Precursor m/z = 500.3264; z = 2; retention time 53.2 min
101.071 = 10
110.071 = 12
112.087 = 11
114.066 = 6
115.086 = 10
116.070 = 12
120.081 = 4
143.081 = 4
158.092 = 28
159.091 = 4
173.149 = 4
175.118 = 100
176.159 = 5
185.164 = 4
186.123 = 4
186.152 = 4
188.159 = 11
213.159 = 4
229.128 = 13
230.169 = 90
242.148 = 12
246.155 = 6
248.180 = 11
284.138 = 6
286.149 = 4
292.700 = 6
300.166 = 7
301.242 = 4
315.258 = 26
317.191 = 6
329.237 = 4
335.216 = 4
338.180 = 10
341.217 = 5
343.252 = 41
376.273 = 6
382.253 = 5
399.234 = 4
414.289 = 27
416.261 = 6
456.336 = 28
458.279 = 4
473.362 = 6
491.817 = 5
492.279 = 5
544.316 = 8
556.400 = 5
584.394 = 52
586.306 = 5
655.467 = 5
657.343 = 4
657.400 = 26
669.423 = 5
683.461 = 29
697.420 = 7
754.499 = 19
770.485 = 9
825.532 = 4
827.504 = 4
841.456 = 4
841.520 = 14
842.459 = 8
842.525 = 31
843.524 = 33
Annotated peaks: y1 175.118; y2 246.155; y3 317.191; y4 416.261; y5 544.316; y6 657.400; b1 343.252; b2 456.336; b3 584.394; b4 683.461; b5 754.499; b6 825.532; y1-NH3 158.092; y2-NH3 229.128; y3-NH3 300.166; y4-NH3 399.234; a1 315.258; a3 556.400; a4 655.467; precursor-NH3²⁺ 491.817; internal AA-CO 115.086; internal AA 143.081; internal LQ 242.148; internal LQV 341.217; Imm-Q 101.071; Imm-R-NH3 112.087; intact tag 230.169
Best hit: [TMT6plex]-LLQVAAR (prob. 0.99)
Mass error: -5.7 ppm; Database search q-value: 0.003; Neutral mass: 998.638 Da; Order not shown by the fragments: none

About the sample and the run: The sample was prepared from Mus musculus. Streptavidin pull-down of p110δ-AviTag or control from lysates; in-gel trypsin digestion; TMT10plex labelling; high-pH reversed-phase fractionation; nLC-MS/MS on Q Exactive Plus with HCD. Sample details: material: CD4+ T cell blasts; extract: streptavidin affinity purification; mixed: p110δ-AviTag vs control pull-down, unstimulated vs TCR-stimulated. Cleavage enzyme: trypsin. The peptide ions were fragmented by HCD; the mass spectrometer was Q Exactive Plus.